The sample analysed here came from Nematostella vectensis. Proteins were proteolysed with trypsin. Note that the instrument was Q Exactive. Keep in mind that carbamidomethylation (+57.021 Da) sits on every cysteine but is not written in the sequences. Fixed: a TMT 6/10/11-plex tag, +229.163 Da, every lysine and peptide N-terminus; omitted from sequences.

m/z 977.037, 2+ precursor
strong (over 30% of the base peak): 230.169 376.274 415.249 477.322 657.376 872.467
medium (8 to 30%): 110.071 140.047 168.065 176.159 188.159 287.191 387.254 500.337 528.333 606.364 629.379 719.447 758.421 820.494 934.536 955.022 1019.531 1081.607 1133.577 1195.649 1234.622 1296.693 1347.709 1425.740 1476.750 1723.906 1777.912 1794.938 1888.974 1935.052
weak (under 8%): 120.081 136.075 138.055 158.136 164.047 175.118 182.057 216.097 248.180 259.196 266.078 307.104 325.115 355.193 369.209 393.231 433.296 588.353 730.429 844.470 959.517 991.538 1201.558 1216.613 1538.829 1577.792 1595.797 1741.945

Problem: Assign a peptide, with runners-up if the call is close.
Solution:
  GQLETNFNTLQ[Deamidated]TK (almost certain)

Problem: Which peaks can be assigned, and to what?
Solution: imm F (120.081); internal TN (216.097); cleaved tag (230.169); a1 (259.196); b1 (287.191); y1 (376.274); a2 (387.254); b2 (415.249); y2 (477.322); a3 (500.337); b3 (528.333); y3-H2O (588.353); y3 (606.364); a4 (629.379); b4 (657.376); y4 (719.447); a5 (730.429); b5 (758.421); y5 (820.494); a6 (844.470); b6 (872.467); y6 (934.536); a7 (991.538); b7 (1019.531); y7 (1081.607); b8 (1133.577); y8 (1195.649); b9-H2O (1216.613); b9 (1234.622); y9 (1296.693); b10 (1347.709); y10 (1425.740); b11 (1476.750); y11 (1538.829); b12 (1577.792)

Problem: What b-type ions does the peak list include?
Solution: b1, b2, b3, b4, b5, b6, b7, b8, b9, b10, b11 and b12.

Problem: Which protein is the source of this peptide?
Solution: Alpha actinin (NEMVEDRAFT_v1g206855, A7S4X0), residues 328 to 340 (shared; other genes: 1).

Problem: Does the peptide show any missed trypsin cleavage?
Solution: No missed sites.